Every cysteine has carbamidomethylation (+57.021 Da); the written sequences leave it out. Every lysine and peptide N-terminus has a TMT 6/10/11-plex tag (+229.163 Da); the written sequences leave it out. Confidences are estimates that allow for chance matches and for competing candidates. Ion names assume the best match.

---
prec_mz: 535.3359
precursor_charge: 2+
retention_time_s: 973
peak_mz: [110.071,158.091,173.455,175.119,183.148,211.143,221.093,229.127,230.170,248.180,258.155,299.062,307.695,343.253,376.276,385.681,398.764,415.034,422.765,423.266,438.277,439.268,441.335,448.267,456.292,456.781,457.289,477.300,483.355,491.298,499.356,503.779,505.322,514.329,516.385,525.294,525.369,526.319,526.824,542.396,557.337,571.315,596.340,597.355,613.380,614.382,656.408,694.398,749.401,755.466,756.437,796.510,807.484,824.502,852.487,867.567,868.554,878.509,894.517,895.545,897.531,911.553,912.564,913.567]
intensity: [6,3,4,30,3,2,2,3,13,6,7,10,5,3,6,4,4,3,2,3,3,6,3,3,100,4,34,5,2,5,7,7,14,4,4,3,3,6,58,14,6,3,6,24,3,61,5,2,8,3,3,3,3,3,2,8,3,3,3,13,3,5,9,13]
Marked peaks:
| m/z | ion |
|---|---|
| 175.12 | y1 |
| 456.29 | y4 |
| 571.32 | y5 |
| 343.25 | b1 |
| 499.36 | b2 |
| 614.38 | b3 |
| 895.55 | b6 |
| 158.09 | y1-NH3 |
| 229.13 | y2-NH3 |
| 439.27 | y4-NH3 |
| 597.36 | b3-NH3 |
| 694.40 | b4-NH3 |
| 807.48 | b5-NH3 |
| 526.82 | precursor-NH3++ |
| 183.15 | int. PI-CO |
| 211.14 | int. PI |
| 230.17 | tag ion |
Sequence: LRDPIAR
P(correct): 70%
Competing matches: IRDPLAR [5%]; another sequence or form [25%]

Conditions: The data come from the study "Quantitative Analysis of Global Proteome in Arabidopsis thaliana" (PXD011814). The sample analysed here came from Arabidopsis thaliana. Sample conditions: material: seedling. The protease used was trypsin. Data were collected with HCD fragmentation on Q Exactive.